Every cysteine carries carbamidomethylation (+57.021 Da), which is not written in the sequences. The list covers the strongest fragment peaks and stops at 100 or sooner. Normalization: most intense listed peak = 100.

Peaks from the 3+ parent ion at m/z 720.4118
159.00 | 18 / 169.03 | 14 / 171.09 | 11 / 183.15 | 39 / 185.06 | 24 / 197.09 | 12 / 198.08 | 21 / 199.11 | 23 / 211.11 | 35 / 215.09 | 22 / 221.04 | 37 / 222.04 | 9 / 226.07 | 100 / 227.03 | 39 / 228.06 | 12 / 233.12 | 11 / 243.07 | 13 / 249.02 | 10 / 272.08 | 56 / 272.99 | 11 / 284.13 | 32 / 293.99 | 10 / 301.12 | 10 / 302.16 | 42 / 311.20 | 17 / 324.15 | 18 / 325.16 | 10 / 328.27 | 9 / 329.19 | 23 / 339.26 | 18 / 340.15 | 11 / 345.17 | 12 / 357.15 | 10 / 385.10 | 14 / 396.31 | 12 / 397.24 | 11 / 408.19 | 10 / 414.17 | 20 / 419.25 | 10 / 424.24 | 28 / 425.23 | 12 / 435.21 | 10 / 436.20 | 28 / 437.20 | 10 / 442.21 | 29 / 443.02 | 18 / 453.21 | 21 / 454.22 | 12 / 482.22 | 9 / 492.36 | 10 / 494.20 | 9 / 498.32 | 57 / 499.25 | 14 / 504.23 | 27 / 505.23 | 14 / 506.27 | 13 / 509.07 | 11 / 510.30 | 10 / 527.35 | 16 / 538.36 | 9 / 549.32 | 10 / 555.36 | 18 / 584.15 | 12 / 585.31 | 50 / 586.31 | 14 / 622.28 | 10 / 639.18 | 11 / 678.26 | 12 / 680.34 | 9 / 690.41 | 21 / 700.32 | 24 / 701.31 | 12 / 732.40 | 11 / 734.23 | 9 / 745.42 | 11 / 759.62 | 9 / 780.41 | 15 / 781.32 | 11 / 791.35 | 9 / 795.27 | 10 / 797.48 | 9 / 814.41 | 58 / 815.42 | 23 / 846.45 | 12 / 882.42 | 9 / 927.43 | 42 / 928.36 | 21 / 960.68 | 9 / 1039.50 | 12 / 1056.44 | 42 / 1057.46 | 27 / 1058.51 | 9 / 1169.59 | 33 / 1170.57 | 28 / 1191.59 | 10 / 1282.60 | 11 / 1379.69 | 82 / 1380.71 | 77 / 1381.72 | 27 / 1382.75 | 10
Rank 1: SAILGLPQPLLELNDSPVFK(+8) (confidence 0.99)
Chemical formula: C94[13C]6H163N21[15N]2O29
Mass error: +0.3 ppm
Matched intensity: 46%
Bonds covered: 15 of 19
From protein: Exportin-5 (XPO5, Q9HAV4)
Measured neutral mass: 2158.214 Da
Residues the ladder does not order: S1-A2, P7-Q8, P17-V18, F19-K20
Labelled peaks: 302.16 is y2, 498.32 is y4, 585.31 is y5, 700.32 is y6, 814.41 is y7, 927.43 is y8, 1056.44 is y9, 1169.59 is y10, 1282.60 is y11, 1379.69 is y12, 690.41 is y12^2, 159.00 is b2, 272.08 is b3, 385.10 is b4, 442.21 is b5, 555.36 is b6, 780.41 is b8, 284.13 is y2-H2O, 1039.50 is y9-NH3, 424.24 is b5-H2O, 357.15 is a4, 527.35 is a6, 499.25 is y4 isotope, 586.31 is y5 isotope, 701.31 is y6 isotope, 815.42 is y7 isotope, 928.36 is y8 isotope, 1057.46 is y9 isotope, 1170.57 is y10 isotope, 1380.71 is y12 isotope

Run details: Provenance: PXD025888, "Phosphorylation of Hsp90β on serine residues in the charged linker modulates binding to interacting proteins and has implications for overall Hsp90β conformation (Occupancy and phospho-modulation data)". Sample from Homo sapiens. Recorded on Orbitrap Fusion. MS2 resolution: low (0.5 m/z tolerance).